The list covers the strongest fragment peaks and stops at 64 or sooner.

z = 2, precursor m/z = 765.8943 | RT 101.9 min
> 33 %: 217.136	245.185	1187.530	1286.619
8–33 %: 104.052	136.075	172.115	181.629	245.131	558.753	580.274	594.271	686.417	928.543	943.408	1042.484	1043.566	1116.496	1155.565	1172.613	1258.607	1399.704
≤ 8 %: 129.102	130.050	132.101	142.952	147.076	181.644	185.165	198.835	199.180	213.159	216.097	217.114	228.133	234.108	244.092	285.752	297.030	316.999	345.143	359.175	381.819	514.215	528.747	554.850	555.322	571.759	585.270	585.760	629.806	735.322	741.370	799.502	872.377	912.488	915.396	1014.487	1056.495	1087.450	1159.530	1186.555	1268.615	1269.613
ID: MLNEDELRDAVLL
Estimated probability: 99%
Also possible: -
Monoisotopic mass: 1529.7759 Da | Share of listed intensity explained: 46% | Bond coverage: 10 of 12 | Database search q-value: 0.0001 | Neutral mass: 1529.774 Da | Cleavage: one end was not made by the enzyme
Annotated peaks: 104.052 M immonium | 132.101 y1+ | 185.165 internal VL-CO | 213.159 internal VL | 216.097 internal NE-CO | 217.136 a2+ | 228.133 internal LN | 244.092 internal NE | 245.131 b2+ | 245.185 y2+ | 359.175 b3+ | 558.753 b9++ | 585.270 b10-H2O++ | 585.760 b10-NH3++ | 594.271 b10++ | 686.417 y6+ | 799.502 y7+ | 928.543 y8+ | 1043.566 y9+ | 1116.496 b9+ | 1172.613 y10+ | 1187.530 b10+

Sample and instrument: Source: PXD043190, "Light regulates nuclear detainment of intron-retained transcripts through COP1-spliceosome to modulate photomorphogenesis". In terms of species, the sample is from Arabidopsis thaliana. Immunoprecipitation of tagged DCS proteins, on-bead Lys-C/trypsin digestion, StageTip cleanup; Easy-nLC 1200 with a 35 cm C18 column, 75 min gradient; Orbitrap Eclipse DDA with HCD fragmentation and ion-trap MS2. Cleaved with trypsin. Peptides were fragmented with HCD.